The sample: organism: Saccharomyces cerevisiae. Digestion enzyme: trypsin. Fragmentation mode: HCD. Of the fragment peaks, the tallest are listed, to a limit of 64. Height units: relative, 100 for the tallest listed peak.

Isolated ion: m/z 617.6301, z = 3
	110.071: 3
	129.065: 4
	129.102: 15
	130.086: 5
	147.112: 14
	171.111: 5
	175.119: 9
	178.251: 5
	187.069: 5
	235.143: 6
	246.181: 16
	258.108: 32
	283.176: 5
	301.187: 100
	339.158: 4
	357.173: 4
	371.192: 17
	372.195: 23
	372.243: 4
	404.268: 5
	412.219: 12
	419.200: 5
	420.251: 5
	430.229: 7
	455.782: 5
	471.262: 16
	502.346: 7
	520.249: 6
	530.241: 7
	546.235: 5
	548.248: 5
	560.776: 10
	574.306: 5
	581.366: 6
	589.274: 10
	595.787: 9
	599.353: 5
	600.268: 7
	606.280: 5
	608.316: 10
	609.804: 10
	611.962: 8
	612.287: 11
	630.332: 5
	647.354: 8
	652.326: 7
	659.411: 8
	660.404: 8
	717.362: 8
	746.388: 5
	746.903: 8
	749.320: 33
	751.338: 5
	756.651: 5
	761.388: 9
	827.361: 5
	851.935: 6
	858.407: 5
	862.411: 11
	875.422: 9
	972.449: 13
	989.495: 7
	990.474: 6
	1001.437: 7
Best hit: RFDESNINNNNETKR
Match probability: 0.99
Modifications: none
Formula: C74H119N27O29
Theoretical neutral mass: 1849.8667 Da
Matched intensity: 27%
Bonds covered: 9 of 14
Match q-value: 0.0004
Explained peaks: 175.119 y1 | 404.268 y3 | 647.354 y5 | 761.388 y6 | 875.422 y7 | 989.495 y8 | 652.326 y11++ | 419.200 b3 | 548.248 b4 | 749.320 b6 | 862.411 b7 | 630.332 y5-NH3 | 372.195 y6-H2O++ | 858.407 y7-NH3 | 972.449 y8-NH3 | 530.241 b4-H2O | 611.962 precursor-NH3+++